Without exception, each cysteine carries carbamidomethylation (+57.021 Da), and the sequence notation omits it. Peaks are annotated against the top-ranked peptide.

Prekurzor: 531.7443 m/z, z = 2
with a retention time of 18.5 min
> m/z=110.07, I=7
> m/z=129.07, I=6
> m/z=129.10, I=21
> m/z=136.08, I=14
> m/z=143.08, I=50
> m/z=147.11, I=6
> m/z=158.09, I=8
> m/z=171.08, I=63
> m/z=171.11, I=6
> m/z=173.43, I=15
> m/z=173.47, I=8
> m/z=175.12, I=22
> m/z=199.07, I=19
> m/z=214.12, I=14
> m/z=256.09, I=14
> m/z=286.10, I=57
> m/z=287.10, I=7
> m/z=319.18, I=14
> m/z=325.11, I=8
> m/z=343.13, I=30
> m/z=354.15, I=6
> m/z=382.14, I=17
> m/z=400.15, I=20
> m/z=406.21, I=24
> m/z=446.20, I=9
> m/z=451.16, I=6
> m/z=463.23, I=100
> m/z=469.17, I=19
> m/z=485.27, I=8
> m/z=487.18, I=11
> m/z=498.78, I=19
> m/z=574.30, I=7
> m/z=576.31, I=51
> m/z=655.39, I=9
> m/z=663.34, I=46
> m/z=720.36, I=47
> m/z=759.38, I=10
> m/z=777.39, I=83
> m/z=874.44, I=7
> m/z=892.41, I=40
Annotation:
- a(2), 143.08
- y(1)-NH3, 158.09
- b(2), 171.08
- y(1), 175.12
- b(3), 286.10
- GDGG internal, 287.10
- y(3), 319.18
- b(4)-H2O, 325.11
- b(4), 343.13
- b(5)-H2O, 382.14
- b(5), 400.15
- y(4), 406.21
- y(5)-NH3, 446.20
- y(5), 463.23
- b(6)-H2O, 469.17
- b(6), 487.18
- y(6), 576.31
- y(7), 663.34
- y(8), 720.36
- y(9)-H2O, 759.38
- y(9), 777.39
- y(10), 892.41
Top hit: (+26.02)-SGDGGSLGSGSR
Conf.: 90%
PTMs: an acetaldehyde adduct on the N-terminus
Monoisotopic mass: 1061.4738 Da
Precursor mass error: +0.3 ppm
Matched intensity: 79%
Cleavages seen: 9 of 11
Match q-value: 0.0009
Source protein: Protein CDV3 (Cdv3, Q4VAA2)
Protein's organism: Mus musculus
Precursor neutral mass: 1061.474 Da

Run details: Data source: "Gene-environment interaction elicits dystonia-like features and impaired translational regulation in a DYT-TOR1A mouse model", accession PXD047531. Origin (species): Mus musculus. The study tests whether a peripheral nerve crush injury triggers dystonia-like movement in mice carrying the DYT-TOR1A knock-in mutation, compared with wild-type mice. Cortex, striatum and cerebellum from injured and naive animals were profiled by proteomics as part of a multi-omic analysis. Experimental condition: material: cerebral cortex; treatment: naive (no nerve injury); fraction: 5. Enzyme: trypsin. Instrument: Orbitrap Fusion; fragmentation: HCD.